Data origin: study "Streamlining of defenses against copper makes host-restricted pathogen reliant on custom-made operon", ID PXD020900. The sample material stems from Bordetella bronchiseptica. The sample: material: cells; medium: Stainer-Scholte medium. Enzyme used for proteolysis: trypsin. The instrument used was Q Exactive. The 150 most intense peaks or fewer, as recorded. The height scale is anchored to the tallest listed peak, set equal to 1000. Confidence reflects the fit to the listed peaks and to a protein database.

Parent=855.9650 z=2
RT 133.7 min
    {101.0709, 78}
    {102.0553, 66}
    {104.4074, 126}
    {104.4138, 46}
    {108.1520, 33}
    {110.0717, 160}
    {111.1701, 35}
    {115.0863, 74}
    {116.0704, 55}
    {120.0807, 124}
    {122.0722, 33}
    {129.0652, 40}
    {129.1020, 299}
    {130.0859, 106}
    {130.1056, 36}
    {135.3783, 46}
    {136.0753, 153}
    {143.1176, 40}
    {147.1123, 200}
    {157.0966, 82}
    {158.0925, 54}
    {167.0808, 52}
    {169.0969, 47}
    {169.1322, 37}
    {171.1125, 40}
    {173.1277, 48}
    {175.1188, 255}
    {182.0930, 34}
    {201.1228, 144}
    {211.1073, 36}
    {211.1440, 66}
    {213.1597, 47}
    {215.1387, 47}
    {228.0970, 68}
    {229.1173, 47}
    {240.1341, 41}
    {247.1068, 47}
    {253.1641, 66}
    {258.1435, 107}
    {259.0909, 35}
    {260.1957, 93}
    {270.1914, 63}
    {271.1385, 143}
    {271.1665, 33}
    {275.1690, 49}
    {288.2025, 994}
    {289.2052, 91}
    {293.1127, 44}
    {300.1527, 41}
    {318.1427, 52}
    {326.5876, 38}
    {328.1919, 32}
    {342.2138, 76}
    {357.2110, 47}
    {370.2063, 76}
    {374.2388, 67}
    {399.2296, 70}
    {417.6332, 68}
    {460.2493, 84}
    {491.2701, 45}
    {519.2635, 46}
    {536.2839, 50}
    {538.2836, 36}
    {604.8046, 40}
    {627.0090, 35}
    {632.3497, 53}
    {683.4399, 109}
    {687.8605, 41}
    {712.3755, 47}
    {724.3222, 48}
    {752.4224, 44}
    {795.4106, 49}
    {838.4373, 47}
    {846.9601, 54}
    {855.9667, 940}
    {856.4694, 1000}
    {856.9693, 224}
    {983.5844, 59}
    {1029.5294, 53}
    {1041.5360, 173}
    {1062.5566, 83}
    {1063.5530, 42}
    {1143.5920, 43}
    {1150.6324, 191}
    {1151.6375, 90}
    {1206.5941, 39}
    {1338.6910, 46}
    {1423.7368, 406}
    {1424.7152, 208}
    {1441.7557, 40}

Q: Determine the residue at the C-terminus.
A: Arginine, R.

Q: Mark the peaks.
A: 102.0553 immonium E; 110.0717 immonium H; 120.0807 immonium F; 158.0925 y1-NH3; 175.1188 y1; 253.1641 b2-NH3; 270.1914 b2; 288.2025 y2; 289.2052 y2 iso1; 300.1527 internal AVE; 399.2296 b3; 460.2493 y4; 519.2635 b4-NH3; 536.2839 b4; 632.3497 b5-NH3; 712.3755 b13++; 846.9601 precursor-H2O++; 855.9667 precursor++; 856.4694 precursor++ iso1; 856.9693 precursor++ iso2; 1062.5566 y10; 1063.5530 y10 iso1; 1423.7368 b13; 1424.7152 y13-NH3; 1441.7557 y13

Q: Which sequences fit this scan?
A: IREHIGVFAVEGDLR - 0.99

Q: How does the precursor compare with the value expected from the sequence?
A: The m/z calculates to 855.9679, so the error is -3.4 ppm.

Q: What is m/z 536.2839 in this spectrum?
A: Assignment for m/z 536.2839: b4, i.e. the first 4 residues (IREH), charge 1+.